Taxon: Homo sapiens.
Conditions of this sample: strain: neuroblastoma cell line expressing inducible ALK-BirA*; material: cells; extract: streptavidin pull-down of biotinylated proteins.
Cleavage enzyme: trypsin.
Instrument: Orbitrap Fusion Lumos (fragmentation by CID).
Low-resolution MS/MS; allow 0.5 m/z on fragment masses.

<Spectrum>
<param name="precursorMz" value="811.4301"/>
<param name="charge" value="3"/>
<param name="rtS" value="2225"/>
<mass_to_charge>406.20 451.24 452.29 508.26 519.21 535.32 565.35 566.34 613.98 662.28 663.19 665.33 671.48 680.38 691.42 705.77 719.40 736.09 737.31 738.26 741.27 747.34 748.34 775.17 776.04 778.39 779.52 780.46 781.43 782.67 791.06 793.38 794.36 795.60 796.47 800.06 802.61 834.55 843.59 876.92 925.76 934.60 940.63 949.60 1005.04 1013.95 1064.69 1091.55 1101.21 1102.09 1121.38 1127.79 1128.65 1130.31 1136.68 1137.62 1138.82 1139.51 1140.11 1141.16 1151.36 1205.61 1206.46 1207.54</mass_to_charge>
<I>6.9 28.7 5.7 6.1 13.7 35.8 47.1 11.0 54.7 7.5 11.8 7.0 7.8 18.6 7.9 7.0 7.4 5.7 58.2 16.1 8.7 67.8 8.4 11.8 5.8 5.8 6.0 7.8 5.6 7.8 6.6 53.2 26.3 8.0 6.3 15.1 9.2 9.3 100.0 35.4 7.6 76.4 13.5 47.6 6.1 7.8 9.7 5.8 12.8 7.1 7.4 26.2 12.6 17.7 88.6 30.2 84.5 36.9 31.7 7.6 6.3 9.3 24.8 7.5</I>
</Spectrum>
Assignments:
y1	451.24
y2	508.26
y3	565.35
y4	680.38
y5	794.36
y6^2	613.98
y7^2	671.48
y8^2	736.09
y9^2	800.06
y10^2	843.59
y12^2	949.60
y13^2	1013.95
b1	406.20
b2	535.32
b4	747.34
b7	1091.55
b8	1206.46
b10^2	876.92
b11^2	934.60
y12-18^2	940.63
y13-18^2	1005.04
a4	719.40
y10-18^2 or b5	834.55
y1 13C	452.29
y3 13C	566.34
b4 13C	748.34
b8 13C	1207.54
Candidate: (+304.21)-TEPN(+0.98)SQEDK(+304.21)NDGGK(+304.21)
Posterior probability: 98%
PTMs: a TMTpro tag on the N-terminus, deamidation on N4, a TMTpro tag on K9 and a TMTpro tag on K14 | Molecular formula: C83[13C]21H169N21[15N]6O38 | Calculated monoisotopic mass: 2431.2648 Da | Precursor error: +1.5 ppm | Cleavages seen: 12 of 13 | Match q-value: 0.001 | Species: Homo sapiens | Neutral mass: 2431.268 Da | Residues the ladder does not order: P3-N4